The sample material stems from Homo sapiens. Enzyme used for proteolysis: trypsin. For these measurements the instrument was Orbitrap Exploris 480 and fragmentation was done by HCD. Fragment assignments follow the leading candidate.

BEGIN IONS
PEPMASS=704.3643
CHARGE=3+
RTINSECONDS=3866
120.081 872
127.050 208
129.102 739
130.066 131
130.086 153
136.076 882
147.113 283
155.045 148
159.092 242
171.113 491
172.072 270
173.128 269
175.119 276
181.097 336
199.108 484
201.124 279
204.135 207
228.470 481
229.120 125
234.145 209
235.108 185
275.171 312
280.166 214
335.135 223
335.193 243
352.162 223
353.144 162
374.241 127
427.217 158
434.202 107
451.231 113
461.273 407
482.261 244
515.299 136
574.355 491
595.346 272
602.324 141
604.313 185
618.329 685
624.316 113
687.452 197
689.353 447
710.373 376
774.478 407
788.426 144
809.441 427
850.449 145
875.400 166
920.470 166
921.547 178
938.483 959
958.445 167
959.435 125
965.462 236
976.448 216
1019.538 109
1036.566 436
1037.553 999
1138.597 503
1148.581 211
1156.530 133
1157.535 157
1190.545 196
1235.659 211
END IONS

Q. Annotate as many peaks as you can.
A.
147.11 → y1
204.14 → y2
275.17 → y3
374.24 → y4
461.27 → y5
574.36 → y6
774.48 → y8
921.55 → y9
1036.57 → y10
875.40 → b8
976.45 → b9
1190.55 → b11
129.10 → y1-H2O
130.09 → y1-NH3
1019.54 → y10-NH3
958.45 → b9-H2O
959.44 → b9-NH3
120.08 → Imm-F

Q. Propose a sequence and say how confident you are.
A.
- FKGNNQADTVDFSIISVAGK (prob. 99%)

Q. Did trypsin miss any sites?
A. Cleavage did not occur after K2; the total is 1.

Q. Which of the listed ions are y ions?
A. y1, y2, y3, y4, y5, y6, y8, y9 and y10.

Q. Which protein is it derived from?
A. Mediator of RNA polymerase II transcription subunit 1 (MED1, Q15648), residues 920 to 939.